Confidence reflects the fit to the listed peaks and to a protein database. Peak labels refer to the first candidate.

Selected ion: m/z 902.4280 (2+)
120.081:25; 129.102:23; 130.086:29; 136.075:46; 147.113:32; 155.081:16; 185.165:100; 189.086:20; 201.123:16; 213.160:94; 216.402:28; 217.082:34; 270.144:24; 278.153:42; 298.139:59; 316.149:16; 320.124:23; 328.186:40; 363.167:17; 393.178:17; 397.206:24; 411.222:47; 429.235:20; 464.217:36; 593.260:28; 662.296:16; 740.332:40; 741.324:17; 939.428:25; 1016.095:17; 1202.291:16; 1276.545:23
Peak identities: 120.081 (immonium F), 129.102 (y1-18), 130.086 (y1-17), 136.075 (immonium Y), 147.113 (y1), 185.165 (a2), 189.086 (internal-DT-28), 201.123 (internal-TV), 213.160 (b2), 217.082 (internal-DT), 278.153 (y2), 298.139 (internal-VDT-18), 316.149 (internal-VDT), 328.186 (b3), 363.167 (internal-YAQ), 393.178 (y3), 411.222 (b4-18), 429.235 (b4), 464.217 (y4), 593.260 (y5), 740.332 (y6), 939.428 (y8), 1276.545 (y11)
Peptide call: LVDTVSSYAQFEADMK
ID confidence: 0.99
Calculated mass: 1802.8397 Da; Mass error: +1.0 ppm; Bond coverage: 11 of 15; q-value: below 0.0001; Species: Proteus mirabilis; Neutral mass: 1802.841 Da; Stretches of unproven order: L1-V2, S6-Y8, A9-Q10

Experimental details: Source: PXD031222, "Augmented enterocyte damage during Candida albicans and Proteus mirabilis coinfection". Species in the dataset: Candida albicans and Proteus mirabilis HI4320. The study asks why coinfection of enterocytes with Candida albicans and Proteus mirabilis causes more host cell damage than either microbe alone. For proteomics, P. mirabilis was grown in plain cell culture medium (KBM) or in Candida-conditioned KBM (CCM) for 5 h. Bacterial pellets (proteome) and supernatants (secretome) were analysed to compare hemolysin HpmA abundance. Cleaved with trypsin. Tandem mass spectra were obtained on Q Exactive HF.